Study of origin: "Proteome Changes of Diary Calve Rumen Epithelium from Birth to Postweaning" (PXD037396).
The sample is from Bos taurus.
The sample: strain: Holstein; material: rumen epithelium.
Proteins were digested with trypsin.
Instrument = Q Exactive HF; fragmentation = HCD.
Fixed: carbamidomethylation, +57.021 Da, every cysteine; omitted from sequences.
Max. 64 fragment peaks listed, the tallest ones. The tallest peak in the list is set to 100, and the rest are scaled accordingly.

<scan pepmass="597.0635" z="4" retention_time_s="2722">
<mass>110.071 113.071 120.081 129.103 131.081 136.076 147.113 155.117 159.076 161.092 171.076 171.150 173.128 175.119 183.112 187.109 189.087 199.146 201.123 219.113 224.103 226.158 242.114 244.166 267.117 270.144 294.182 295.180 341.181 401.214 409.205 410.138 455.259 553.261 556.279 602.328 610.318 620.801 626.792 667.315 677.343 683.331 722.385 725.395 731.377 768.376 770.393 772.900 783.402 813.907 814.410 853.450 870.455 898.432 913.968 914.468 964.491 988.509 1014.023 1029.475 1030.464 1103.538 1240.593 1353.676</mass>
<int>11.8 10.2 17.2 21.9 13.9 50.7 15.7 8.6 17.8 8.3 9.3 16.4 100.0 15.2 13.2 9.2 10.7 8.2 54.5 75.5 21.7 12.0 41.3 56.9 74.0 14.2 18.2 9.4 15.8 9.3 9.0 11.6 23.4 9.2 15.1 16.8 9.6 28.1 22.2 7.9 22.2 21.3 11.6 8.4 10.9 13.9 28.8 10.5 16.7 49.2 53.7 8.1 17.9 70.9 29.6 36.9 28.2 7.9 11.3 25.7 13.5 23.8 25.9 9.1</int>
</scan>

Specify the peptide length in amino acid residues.
Number of residues: 22.

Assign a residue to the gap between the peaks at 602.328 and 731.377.
Between the peaks lies a gap of 129.049, matching glutamate (E), for which the residue mass is 129.043.

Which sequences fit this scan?
GTTVVTSLSSVLHDEKEFPNPK
Match probability: 0.99

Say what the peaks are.
147.113 = y1+ | 244.166 = y2+ | 455.259 = y4+ | 602.328 = y5+ | 731.377 = y6+ | 988.509 = y8+ | 1103.538 = y9+ | 1240.593 = y10+ | 620.801 = y10++ | 1353.676 = y11+ | 677.343 = y11++ | 770.393 = y13++ | 813.907 = y14++ | 870.455 = y15++ | 913.968 = y16++ | 964.491 = y17++ | 1014.023 = y18++ | 159.076 = b2+ | 129.103 = y1-H2O+ | 242.114 = b3-H2O+ | 341.181 = b4-H2O+ | 131.081 = a2+ | 110.071 = immonium H | 120.081 = immonium F | 814.410 = y14++ 13C | 914.468 = y16++ 13C

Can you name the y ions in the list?
y1, y2, y4, y5, y6, y8, y9, y10, y11, y13, y14, y15, y16, y17 and y18.